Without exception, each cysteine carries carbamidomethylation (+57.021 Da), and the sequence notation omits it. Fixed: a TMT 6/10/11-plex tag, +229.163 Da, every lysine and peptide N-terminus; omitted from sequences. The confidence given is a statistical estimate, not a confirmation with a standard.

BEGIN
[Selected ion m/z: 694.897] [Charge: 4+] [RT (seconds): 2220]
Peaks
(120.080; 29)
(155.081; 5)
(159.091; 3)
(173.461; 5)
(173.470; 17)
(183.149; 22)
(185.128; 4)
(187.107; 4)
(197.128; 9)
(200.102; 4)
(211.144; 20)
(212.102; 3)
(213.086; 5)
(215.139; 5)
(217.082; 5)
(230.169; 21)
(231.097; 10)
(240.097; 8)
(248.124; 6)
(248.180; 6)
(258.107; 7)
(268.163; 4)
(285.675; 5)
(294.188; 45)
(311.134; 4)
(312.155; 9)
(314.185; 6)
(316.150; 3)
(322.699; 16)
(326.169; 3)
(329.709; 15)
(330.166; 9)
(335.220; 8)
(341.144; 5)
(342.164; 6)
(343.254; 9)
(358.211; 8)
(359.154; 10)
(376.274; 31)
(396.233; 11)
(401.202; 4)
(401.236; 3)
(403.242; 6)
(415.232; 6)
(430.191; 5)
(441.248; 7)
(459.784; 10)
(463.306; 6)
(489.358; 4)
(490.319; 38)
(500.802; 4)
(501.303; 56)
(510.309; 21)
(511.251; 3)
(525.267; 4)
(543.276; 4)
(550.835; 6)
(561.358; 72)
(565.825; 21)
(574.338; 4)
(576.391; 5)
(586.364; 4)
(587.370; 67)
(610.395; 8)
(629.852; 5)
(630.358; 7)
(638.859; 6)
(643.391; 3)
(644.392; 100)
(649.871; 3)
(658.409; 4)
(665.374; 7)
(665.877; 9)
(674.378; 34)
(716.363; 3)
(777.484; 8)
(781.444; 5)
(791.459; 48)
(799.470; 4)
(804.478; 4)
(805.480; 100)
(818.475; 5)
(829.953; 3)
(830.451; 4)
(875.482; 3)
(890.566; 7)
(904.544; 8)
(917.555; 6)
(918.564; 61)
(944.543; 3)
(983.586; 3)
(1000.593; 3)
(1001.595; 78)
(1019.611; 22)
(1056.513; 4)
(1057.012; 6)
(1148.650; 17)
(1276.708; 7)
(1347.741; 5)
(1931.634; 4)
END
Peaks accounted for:
| m/z | ion |
|---|---|
| 376.274 | y1 +K |
| 587.370 | y3 +PN |
| 294.188 | y3²⁺ |
| 644.392 | y4 +G |
| 322.699 | y4²⁺ |
| 791.459 | y5 +F |
| 396.233 | y5²⁺ |
| 904.544 | y6 +L |
| 1001.595 | y7 +P |
| 501.303 | y7²⁺ |
| 550.835 | y8²⁺ +V |
| 343.254 | b1 +I |
| 490.319 | b2 +F |
| 561.358 | b3 +A |
| 658.409 | b4 +P |
| 805.480 | b5 +F |
| 918.564 | b6 +L |
| 1019.611 | b7 +T |
| 1148.650 | b8 +E |
| 1276.708 | b9 +Q |
| 1347.741 | b10 +A |
| 285.675 | y3-NH3²⁺ |
| 314.185 | y4-NH3²⁺ |
| 649.871 | y10-H2O²⁺ |
| 777.484 | a5 |
| 890.566 | a6 |
| 155.081 | int(GP) |
| 183.149 | int(PL-CO) |
| 185.128 | int(AL) |
| 197.128 | int(VP) |
| 200.102 | int(QA) |
| 211.144 | int(PL) |
| 212.102 | int(PN) |
| 213.086 | int(TE-H2O) |
| 215.139 | int(LT) |
| 217.082 | int(TD) |
| 231.097 | int(TE) |
| 240.097 | int(EQ-H2O) |
| 258.107 | int(EQ) |
| 312.155 | int(DVP) |
| 316.150 | int(TDV) |
| 330.166 | int(LTD) |
| 341.144 | int(TEQ-H2O) |
| 358.211 | int(PFL) |
| 359.154 | int(TEQ) |
| 401.202 | int(ALTD) |
| 415.232 | int(PLFG) |
| 430.191 | int(TEQA) |
| 716.363 | int(PFLTEQ) |
| 120.080 | imm. F |
| 230.169 | cleaved tag |
Putative peptide: IFAPFLTEQALTDVPLFGPNK
Certainty: firm, 99%
Modifications: only the fixed ones
Explained intensity: 76%
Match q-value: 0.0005
Protein: MIOS-like alpha-solenoid domain-containing protein (CTHT_0025440, G0S5Z2)
Residues: 425-445
Measured neutral mass: 2775.559 Da

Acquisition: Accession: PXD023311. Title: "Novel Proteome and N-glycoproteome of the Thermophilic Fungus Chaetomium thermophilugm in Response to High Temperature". Taxon: Thermochaetoides thermophila. Experimental condition: strain: CGMCC 3.17990; material: mycelium; medium: CCM medium; time: 3 days growth; temperature: 30, 50 and 55 °C mixed in one TMT set; fraction: 5. The protease here was trypsin. How were the spectra acquired? On Q Exactive Plus, using HCD.